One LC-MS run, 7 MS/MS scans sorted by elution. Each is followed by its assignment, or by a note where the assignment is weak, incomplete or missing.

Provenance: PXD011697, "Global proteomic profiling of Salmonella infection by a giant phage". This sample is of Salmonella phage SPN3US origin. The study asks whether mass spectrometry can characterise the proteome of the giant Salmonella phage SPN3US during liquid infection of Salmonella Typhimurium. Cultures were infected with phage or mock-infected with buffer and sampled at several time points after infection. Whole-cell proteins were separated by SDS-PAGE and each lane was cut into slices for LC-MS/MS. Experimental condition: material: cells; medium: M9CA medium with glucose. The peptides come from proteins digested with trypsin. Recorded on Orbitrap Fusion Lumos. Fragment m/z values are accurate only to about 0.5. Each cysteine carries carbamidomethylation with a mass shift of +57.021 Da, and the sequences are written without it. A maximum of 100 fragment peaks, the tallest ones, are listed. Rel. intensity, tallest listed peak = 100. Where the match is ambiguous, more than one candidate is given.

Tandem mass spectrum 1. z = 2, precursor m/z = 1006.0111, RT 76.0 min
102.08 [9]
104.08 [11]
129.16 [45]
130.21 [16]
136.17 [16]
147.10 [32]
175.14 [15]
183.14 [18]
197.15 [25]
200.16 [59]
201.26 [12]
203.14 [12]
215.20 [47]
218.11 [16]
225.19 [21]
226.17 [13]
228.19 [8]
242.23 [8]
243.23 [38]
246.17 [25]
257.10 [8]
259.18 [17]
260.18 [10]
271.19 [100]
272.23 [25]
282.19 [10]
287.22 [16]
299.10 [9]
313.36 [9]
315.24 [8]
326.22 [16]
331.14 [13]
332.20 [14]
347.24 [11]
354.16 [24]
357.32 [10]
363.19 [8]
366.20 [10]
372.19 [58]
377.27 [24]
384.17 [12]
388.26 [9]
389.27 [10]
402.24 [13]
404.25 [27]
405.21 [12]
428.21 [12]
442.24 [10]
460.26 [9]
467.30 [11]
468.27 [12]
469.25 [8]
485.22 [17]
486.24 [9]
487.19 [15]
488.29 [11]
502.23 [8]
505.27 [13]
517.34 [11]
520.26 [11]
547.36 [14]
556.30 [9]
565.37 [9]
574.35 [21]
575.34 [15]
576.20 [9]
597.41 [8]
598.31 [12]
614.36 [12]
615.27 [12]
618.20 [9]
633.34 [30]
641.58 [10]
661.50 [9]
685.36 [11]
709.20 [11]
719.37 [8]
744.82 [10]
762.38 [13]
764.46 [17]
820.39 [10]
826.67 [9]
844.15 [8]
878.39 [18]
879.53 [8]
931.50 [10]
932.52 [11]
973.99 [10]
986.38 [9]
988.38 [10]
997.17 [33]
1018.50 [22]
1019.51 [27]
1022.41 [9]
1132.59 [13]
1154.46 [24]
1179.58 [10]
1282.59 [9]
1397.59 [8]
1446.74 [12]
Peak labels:
m/z 104.08: imm(M)
m/z 129.16: y1-H2O
m/z 136.17: imm(Y)
m/z 147.10: y1
m/z 183.14: b2-NH3
m/z 200.16: b2
m/z 218.11: y2
m/z 243.23: a3
m/z 271.19: b3
m/z 384.17: b4-H2O
m/z 402.24: b4
m/z 404.25: y3
m/z 517.34: y4
m/z 556.30: y5-H2O
m/z 565.37: b5
m/z 574.35: y5
m/z 685.36: y6-NH3
m/z 931.50: y8
m/z 1018.50: y9
Top candidate: AQAMYGGSLLSTQQGLWAK as its M+1 isotope
Certainty: strong, 90%
Other candidates: AQAMYGGSLLSTQQ[+0.9840]GLWAK [very weak, 5%]
Molecular formula: C89H140N24O27S
Calculated mass: 2009.0040 Da
Bonds covered: 11 of 18
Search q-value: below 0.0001

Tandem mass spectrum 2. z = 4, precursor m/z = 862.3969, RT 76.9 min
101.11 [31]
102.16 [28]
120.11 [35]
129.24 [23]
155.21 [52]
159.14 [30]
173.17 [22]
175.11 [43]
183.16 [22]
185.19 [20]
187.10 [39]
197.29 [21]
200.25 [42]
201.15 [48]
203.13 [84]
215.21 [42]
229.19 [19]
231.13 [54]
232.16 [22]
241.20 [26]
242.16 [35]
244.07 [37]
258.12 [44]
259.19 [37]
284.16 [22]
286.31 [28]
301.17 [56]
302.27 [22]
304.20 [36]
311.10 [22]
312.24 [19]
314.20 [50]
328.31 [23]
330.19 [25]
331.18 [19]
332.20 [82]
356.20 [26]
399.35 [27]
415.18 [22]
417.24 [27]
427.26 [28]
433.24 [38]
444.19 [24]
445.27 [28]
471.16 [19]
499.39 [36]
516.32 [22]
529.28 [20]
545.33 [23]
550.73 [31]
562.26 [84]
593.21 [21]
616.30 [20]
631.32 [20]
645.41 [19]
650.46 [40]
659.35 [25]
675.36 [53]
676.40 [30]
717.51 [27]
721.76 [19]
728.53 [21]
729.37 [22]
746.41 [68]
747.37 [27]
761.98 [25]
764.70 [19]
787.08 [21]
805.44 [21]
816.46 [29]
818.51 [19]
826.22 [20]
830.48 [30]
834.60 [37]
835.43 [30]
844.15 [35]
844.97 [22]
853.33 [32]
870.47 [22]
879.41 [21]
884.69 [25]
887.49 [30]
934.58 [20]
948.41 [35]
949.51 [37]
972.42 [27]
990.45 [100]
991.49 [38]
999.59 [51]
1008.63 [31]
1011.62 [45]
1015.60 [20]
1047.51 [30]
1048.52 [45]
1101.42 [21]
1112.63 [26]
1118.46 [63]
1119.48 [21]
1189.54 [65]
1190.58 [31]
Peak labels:
m/z 175.11: y1
m/z 203.13: a2
m/z 231.13: b2
m/z 304.20: y2
m/z 314.20: b3-H2O
m/z 332.20: b3
m/z 415.18: y3-H2O
m/z 417.24: a4
m/z 427.26: b4-H2O
m/z 433.24: y3
m/z 445.27: b4
m/z 516.32: b5
m/z 562.26: y4
m/z 645.41: b6
m/z 659.35: y11²⁺
m/z 675.36: y5
m/z 676.40: y5 isotope
m/z 729.37: y6-NH3
m/z 746.41: y6
m/z 747.37: y6 isotope
m/z 844.15: b15²⁺
m/z 870.47: b16-H2O²⁺
m/z 879.41: b8 or b16²⁺
m/z 972.42: y8-H2O
m/z 990.45: y8
m/z 991.49: y8 isotope
m/z 1008.63: b18²⁺
m/z 1118.46: y9
m/z 1119.48: y9 isotope
m/z 1189.54: y10
m/z 1190.58: y10 isotope
Top candidate: VMTLAESM[+15.9949]TEHPELTAEEIQAQEDAIEEER as its M+1 isotope
Certainty: very strong, 99%
Molecular formula: C142H229N37O58S2
Calculated mass: 3444.5549 Da
Bonds covered: 17 of 29
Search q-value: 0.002

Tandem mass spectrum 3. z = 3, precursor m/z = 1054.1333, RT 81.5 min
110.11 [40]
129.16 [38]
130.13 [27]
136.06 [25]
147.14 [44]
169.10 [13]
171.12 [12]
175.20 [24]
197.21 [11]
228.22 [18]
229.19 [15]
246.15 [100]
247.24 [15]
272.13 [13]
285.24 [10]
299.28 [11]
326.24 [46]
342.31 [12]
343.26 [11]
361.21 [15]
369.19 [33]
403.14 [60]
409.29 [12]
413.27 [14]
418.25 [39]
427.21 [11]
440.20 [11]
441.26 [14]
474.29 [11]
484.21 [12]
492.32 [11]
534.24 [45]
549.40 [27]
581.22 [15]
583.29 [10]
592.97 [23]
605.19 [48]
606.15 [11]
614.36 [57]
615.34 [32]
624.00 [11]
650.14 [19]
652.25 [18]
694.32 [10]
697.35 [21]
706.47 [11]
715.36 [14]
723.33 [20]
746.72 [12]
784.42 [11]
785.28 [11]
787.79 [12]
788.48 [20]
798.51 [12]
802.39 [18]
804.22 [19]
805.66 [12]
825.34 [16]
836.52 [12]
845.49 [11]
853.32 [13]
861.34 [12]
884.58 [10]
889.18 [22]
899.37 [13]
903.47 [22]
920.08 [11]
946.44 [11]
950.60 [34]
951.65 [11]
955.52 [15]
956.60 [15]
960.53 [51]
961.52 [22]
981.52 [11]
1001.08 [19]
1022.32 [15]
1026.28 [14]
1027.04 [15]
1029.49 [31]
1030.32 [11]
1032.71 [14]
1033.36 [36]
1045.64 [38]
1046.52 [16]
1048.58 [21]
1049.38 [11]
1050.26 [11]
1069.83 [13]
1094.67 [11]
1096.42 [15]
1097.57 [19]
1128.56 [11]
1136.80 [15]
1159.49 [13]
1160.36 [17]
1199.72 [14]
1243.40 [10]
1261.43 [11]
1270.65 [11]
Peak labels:
m/z 110.11: imm(H)
m/z 129.16: y1-H2O
m/z 136.06: imm(Y)
m/z 147.14: y1
m/z 228.22: y2-H2O
m/z 246.15: y2
m/z 361.21: y3
m/z 403.14: b3
m/z 418.25: y4
m/z 534.24: b4
m/z 592.97: y12²⁺
m/z 605.19: b5
m/z 606.15: b5 isotope
m/z 614.36: y6
m/z 706.47: y14²⁺
m/z 715.36: y7
m/z 784.42: y8-H2O
m/z 802.39: y8
m/z 845.49: y16²⁺
m/z 861.34: a7
m/z 903.47: y9
m/z 950.60: y18²⁺
m/z 960.53: y10
m/z 961.52: y10 isotope
m/z 1001.08: y19²⁺ or y28³⁺
m/z 1032.71: b18²⁺
m/z 1097.57: y11
m/z 1136.80: y22²⁺
m/z 1160.36: b10
m/z 1261.43: b11
Top candidate: CMQ[-17.0265]MAM[+15.9949]HGVDTPIDYLNSHGTSTPVGDVK
Certainty: moderate, 70%

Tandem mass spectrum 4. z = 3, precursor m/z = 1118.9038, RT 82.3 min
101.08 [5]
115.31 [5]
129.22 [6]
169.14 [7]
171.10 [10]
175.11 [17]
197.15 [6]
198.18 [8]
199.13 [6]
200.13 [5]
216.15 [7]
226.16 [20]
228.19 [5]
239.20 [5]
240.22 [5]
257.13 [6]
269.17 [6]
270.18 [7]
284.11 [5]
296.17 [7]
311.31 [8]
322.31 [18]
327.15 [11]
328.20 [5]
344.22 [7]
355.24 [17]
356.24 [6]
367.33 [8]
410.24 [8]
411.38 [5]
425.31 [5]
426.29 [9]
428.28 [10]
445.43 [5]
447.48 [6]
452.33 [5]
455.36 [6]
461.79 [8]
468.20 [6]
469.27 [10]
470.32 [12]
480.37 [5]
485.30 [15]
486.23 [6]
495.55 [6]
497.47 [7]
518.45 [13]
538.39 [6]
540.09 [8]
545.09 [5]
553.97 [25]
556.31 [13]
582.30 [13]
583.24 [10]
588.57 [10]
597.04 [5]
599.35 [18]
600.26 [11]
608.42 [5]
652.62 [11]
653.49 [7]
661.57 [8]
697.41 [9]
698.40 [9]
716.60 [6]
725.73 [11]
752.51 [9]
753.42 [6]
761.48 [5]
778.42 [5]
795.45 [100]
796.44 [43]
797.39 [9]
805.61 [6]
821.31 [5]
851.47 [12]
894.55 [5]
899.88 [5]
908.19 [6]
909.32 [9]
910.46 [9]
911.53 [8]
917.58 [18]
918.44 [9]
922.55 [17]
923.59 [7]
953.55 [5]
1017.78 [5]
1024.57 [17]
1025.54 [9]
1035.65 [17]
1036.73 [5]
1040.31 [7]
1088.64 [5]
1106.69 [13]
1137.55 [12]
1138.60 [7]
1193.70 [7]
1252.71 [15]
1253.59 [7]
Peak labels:
m/z 171.10: a2
m/z 175.11: y1
m/z 270.18: b3
m/z 322.31: y2
m/z 327.15: b4
m/z 410.24: b5-H2O
m/z 426.29: b9²⁺
m/z 428.28: b5
m/z 461.79: b10²⁺
m/z 485.30: y3
m/z 486.23: y3 isotope
m/z 518.45: b11²⁺
m/z 538.39: b6-H2O
m/z 553.97: b12²⁺
m/z 556.31: b6
m/z 582.30: y4-NH3
m/z 599.35: y4
m/z 698.40: y5
m/z 752.51: b8
m/z 761.48: b16²⁺
m/z 778.42: y6-NH3
m/z 795.45: y6
m/z 796.44: y6 isotope
m/z 851.47: b9
m/z 894.55: a10
m/z 910.46: y7
m/z 917.58: y15²⁺
m/z 922.55: b10
m/z 923.59: b10 isotope
m/z 1024.57: y8
m/z 1025.54: y8 isotope
m/z 1035.65: b11
m/z 1036.73: b11 isotope
m/z 1088.64: b12-H2O
m/z 1106.69: b12
m/z 1137.55: y9
m/z 1138.60: y9 isotope
m/z 1193.70: b13
m/z 1252.71: y10 or y22²⁺
Top candidate: TPAGTKPVVALASQ[+0.9840]QAPQENLDLNDPVNYFR
Certainty: very weak, 35%
Other candidates: TPAGTKPVVALASQQ[+0.9840]APQENLDLNDPVNYFR [very weak, 30%]; TPAGTKPVVALASQQAPQEN[+0.9840]LDLNDPVNYFR [very weak, 10%]; TPAGTKPVVALASQQAPQ[+0.9840]ENLDLNDPVNYFR [very weak, 5%]

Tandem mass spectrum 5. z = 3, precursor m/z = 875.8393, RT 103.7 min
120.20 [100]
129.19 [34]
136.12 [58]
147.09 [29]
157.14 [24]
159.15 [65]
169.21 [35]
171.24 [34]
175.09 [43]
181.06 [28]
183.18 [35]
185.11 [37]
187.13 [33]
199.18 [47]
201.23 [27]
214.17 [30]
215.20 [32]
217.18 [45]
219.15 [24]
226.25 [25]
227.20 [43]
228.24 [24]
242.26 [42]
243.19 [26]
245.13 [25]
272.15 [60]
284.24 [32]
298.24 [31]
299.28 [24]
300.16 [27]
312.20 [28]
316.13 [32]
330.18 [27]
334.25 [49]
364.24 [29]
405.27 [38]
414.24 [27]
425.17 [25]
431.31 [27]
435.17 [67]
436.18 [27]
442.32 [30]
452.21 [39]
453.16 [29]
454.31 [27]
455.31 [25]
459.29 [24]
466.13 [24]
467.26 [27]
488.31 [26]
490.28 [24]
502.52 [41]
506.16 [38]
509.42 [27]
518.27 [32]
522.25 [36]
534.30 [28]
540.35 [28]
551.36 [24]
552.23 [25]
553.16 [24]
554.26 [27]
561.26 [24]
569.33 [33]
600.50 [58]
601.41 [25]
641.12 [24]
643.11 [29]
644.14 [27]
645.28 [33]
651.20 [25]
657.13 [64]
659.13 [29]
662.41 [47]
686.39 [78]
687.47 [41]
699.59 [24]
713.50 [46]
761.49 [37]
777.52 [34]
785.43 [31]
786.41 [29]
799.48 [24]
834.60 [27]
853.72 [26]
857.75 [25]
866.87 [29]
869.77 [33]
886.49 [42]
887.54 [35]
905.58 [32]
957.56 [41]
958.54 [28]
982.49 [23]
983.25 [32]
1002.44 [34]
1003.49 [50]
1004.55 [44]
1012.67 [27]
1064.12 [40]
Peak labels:
m/z 129.19: b2²⁺ or y1-H2O
m/z 147.09: y1
m/z 300.16: y3-H2O
m/z 459.29: y5-NH3
m/z 467.26: b4
m/z 551.36: b10²⁺
m/z 686.39: y7
m/z 687.47: y7 isotope
m/z 799.48: y8
m/z 834.60: b15²⁺
m/z 869.77: p-H2O³⁺
m/z 886.49: y9
m/z 905.58: b8
m/z 957.56: y10
m/z 958.54: y10 isotope
m/z 1002.44: b9
Top candidate: QKLPAHMVPVVLLQLASLPLSANGK as its M+1 isotope
Certainty: moderate, 80%
Other candidates: QKLPAHMVPVVLLQ[+0.9840]LASLPLSANGK [very weak, 5%]

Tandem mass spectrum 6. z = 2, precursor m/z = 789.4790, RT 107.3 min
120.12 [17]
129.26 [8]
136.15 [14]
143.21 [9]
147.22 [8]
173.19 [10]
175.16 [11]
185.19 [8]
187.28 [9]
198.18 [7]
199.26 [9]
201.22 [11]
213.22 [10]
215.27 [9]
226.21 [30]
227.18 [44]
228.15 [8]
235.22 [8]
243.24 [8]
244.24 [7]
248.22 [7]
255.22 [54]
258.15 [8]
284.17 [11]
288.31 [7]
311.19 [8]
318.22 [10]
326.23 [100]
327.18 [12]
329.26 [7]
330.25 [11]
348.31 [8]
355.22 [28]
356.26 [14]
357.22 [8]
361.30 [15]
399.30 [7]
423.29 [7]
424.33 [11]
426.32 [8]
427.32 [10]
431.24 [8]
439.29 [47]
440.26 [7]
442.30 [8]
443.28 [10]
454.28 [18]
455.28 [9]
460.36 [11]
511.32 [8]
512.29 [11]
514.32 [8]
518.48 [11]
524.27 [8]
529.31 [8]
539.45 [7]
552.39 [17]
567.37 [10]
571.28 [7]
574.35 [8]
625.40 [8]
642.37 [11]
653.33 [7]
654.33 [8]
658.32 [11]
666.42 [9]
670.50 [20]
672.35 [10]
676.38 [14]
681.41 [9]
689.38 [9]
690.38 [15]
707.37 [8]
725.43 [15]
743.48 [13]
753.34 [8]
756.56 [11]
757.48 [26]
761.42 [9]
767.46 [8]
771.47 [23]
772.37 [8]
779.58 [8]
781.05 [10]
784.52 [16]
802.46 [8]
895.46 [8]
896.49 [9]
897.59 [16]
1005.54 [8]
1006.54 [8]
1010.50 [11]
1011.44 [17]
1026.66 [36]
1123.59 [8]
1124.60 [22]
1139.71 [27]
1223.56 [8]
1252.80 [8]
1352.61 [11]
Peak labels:
m/z 129.26: y1-H2O
m/z 147.22: y1
m/z 227.18: a2
m/z 248.22: y2
m/z 255.22: b2
m/z 326.23: b3
m/z 361.30: y3
m/z 439.29: b4
m/z 440.26: b4 isotope
m/z 442.30: y4-H2O
m/z 443.28: y4-NH3
m/z 460.36: y4
m/z 524.27: a5
m/z 552.39: b5
m/z 670.50: y6
m/z 681.41: b6
m/z 767.46: y7-NH3
m/z 784.52: y7
m/z 897.59: y8
m/z 1005.54: b9
m/z 1026.66: y9
m/z 1139.71: y10
m/z 1252.80: y11
Top candidate: [+26.0157]-DLALIEINPLVITK
Certainty: strong, 90%
Calculated mass: 1576.9440 Da
Bonds covered: 12 of 13
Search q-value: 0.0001

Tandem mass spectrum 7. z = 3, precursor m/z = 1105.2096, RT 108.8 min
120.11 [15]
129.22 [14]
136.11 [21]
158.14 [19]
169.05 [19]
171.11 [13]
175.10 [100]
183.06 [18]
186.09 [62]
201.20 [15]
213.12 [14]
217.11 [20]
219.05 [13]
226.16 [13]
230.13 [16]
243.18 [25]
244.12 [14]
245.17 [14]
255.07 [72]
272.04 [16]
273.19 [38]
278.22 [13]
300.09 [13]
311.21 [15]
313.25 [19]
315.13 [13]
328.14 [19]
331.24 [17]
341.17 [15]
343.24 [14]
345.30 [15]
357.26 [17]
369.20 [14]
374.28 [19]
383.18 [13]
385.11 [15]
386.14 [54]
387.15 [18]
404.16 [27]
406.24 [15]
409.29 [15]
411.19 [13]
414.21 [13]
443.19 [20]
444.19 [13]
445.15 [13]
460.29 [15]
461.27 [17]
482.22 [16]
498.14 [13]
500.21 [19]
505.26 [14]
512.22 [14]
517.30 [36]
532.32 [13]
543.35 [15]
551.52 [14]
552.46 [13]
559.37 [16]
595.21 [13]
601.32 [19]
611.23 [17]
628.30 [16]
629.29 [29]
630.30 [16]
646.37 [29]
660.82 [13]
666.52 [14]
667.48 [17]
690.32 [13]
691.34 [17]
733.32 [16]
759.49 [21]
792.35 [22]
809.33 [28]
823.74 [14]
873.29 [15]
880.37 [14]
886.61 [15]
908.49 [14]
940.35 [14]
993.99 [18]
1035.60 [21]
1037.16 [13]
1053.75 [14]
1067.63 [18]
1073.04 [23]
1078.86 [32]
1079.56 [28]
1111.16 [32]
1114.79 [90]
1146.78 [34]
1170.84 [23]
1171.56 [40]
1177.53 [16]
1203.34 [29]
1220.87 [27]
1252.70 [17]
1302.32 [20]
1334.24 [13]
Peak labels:
m/z 120.11: imm(F)
m/z 136.11: imm(Y)
m/z 158.14: a2 or y1-NH3
m/z 169.05: b2-NH3
m/z 175.10: y1
m/z 186.09: b2
m/z 245.17: a3
m/z 255.07: b3-H2O
m/z 273.19: b3
m/z 386.14: b4-H2O
m/z 404.16: b4
m/z 500.21: b5-NH3
m/z 517.30: b5
m/z 628.30: b6-H2O
m/z 629.29: b6-NH3
m/z 630.30: b6-NH3 isotope
m/z 646.37: b6
m/z 667.48: y10²⁺
m/z 691.34: y5
m/z 792.35: b7-NH3
m/z 809.33: b7
m/z 908.49: b8
m/z 993.99: y16²⁺
m/z 1067.63: y17²⁺
m/z 1111.16: y18²⁺
m/z 1146.78: y19²⁺
m/z 1177.53: y9
m/z 1203.34: y20²⁺
m/z 1252.70: y21²⁺
m/z 1334.24: y22²⁺
Top candidate: NASMLEYVIASM[+15.9949]QNVQALRPFLEQCIDR as its M+1 isotope
Certainty: very strong, 99%
Molecular formula: C142H230N40O45S3
Calculated mass: 3311.6101 Da
Bonds covered: 15 of 27
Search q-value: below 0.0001